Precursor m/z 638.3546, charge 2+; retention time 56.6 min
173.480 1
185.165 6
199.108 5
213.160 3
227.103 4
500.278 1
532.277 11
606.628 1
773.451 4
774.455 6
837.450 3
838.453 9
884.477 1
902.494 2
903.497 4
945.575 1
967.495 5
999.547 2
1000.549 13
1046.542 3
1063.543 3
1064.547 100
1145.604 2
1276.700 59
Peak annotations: y7 (837.450) | y9 (1063.543) | y9^2+ (532.277) | b2 (213.160) | y7-CH4SO (773.451) | y8-CH4SO (902.494) | y9-CH4SO (999.547) | y9-CH4SO^2+ (500.278) | a2 (185.165)
Leading candidate: VIPESTIM(+15.99)RTL
Match confidence: 60%
Lower-ranked matches: VLKAATATM(+15.99)PASV - 20%
Different peptides fit this precursor.

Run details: The sample material stems from Homo sapiens. The sample: run type: fraction series; strain: SK-N-MC expressing HLA-A*02:01; material: cells; health: Ewing sarcoma; treatment: untreated; extract: HLA class I peptides (bb7.2 immunoprecipitation); fraction: 6. No enzymatic digestion preceded the measurement of these peptides. What were the spectra measured on? Orbitrap Fusion.